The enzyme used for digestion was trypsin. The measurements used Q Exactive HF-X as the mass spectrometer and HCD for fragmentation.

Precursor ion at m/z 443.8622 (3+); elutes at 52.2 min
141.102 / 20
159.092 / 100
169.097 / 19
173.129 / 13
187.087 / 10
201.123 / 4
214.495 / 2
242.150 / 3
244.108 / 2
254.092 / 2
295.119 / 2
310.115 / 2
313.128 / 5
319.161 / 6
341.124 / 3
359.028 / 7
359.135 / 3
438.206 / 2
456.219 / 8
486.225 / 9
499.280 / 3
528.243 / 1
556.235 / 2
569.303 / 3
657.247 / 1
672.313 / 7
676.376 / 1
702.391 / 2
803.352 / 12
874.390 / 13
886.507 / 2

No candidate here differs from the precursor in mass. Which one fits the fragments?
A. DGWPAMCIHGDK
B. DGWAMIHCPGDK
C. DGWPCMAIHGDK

DGWPAMCIHGDK, choice A.

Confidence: 99%
Ion assignments:
- 319.16: y3
- 456.22: y4
- 569.30: y5
- 672.31: y6
- 803.35: y7
- 874.39: y8
- 486.23: y9++
- 359.14: b3
- 438.21: y4-H2O
- 341.12: b3-H2O
- 141.10: internal PA-CO
- 169.10: internal PA
- 244.11: internal GW
- 310.12: internal HGD
- 159.09: Imm-W